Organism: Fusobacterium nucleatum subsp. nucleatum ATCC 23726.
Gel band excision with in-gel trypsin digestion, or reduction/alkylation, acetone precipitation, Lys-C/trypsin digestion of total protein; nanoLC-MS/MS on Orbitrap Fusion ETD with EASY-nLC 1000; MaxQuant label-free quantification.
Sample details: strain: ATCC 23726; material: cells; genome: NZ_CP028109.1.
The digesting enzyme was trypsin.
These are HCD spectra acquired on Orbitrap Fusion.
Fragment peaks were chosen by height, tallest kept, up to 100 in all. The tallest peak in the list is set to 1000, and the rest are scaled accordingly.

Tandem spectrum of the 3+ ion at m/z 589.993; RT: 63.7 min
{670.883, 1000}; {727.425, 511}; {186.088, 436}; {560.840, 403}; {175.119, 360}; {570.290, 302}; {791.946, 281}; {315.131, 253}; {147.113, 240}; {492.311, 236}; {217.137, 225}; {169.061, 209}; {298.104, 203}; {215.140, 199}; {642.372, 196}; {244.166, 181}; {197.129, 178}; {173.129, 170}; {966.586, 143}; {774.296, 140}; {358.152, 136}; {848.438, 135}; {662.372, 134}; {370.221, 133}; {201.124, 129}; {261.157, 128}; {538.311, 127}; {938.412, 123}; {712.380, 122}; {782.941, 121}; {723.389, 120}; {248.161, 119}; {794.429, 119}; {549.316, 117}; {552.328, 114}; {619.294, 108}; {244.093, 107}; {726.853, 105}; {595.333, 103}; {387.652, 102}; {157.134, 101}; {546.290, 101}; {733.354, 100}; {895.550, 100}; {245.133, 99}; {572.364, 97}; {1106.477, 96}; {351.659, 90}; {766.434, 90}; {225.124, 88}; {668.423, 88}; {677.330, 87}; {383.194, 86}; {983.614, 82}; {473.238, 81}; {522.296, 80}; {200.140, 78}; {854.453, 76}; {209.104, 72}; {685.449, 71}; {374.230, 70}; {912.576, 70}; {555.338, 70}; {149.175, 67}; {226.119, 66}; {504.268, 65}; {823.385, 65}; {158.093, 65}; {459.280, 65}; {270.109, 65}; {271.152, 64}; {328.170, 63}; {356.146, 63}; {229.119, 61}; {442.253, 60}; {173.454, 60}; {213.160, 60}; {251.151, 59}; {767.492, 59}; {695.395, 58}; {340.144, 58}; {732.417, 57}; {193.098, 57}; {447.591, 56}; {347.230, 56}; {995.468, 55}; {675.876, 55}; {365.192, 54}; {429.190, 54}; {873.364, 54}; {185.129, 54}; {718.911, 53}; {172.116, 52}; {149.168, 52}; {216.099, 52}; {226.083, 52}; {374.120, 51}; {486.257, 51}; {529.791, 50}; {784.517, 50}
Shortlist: {"ANELGYHAQVILAGRR": "99%"}
Cleavages seen: 12 of 15; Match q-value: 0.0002; Neutral mass: 1766.957 Da
Ions assigned:
y12^2: 670.88
y13^2: 727.43
b2: 186.09
y10^2: 560.84
y1: 175.12
y14^2: 791.95
b3: 315.13
y9^2: 492.31
b2-NH3: 169.06
b3-NH3: 298.10
y11^2: 642.37
y9-NH3: 966.59
int(GYH): 358.15
y12-NH3^2: 662.37
y14-H2O^2: 782.94
y10-NH3^2: 552.33
int(NE): 244.09
int(LA-CO): 157.13
y8-NH3: 895.55
y5: 572.36
y6-NH3: 668.42
y9: 983.61
int(HA): 209.10
y6: 685.45
y8: 912.58
y5-NH3: 555.34
a2: 158.09
y4: 459.28
y4-NH3: 442.25
int(VI): 213.16
y7-NH3: 767.49
int(GYHA): 429.19
int(LA): 185.13
y13-NH3^2: 718.91
int(NE-CO): 216.10
int(NE-H2O): 226.08
y7: 784.52